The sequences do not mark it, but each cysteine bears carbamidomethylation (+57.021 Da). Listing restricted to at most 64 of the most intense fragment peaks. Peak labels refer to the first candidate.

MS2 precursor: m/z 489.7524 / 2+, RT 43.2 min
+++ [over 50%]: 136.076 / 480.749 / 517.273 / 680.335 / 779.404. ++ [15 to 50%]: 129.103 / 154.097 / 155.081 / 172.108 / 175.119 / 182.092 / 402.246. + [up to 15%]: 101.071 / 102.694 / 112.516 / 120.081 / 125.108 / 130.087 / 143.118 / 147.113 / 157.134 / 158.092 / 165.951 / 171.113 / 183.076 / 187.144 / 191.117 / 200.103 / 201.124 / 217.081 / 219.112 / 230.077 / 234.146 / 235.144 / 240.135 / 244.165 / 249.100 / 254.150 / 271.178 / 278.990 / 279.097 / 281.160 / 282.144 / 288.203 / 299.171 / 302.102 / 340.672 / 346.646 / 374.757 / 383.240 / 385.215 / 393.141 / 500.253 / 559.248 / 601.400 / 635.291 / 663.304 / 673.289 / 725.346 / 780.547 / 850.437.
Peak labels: 101.071 -> a1; 136.076 -> Y immonium; 143.118 -> internal AV-CO; 158.092 -> y1-NH3; 171.113 -> internal AV; 172.108 -> a2; 175.119 -> y1; 182.092 -> b2-H2O; 183.076 -> b2-NH3; 200.103 -> b2; 230.077 -> internal DN; 271.178 -> a3; 279.097 -> internal YD; 281.160 -> b3-H2O; 282.144 -> b3-NH3; 288.203 -> y2; 299.171 -> b3; 340.672 -> y5^2+; 385.215 -> y3-NH3; 393.141 -> internal YDN; 402.246 -> y3; 480.749 -> p-H2O^2+; 517.273 -> y4; 559.248 -> b5-H2O; 663.304 -> y5-NH3; 673.289 -> b6-H2O; 680.335 -> y5; 779.404 -> y6; 850.437 -> y7
Suggested sequence: QAVYDNIR, very strong, 99%
PTMs: none | Chemical formula: C42H67N13O14 | Precursor error: -2.9 ppm | Bond coverage: 7 of 7 | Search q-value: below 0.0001 | Protein: UPF0122 protein BSQ49_07575 (BSQ49_07575, A0A3Q8C9R0)

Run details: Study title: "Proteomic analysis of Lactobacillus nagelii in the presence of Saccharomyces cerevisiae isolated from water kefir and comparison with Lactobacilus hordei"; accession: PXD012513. Recorded for this sample: organism: Liquorilactobacillus hordei; strain: TMW 1.1822; material: whole culture cells; treatment: none (single culture); time: 10 hour; medium: water kefir medium. The peptides result from digestion with trypsin. MS/MS on Q Exactive HF, fragmentation by HCD.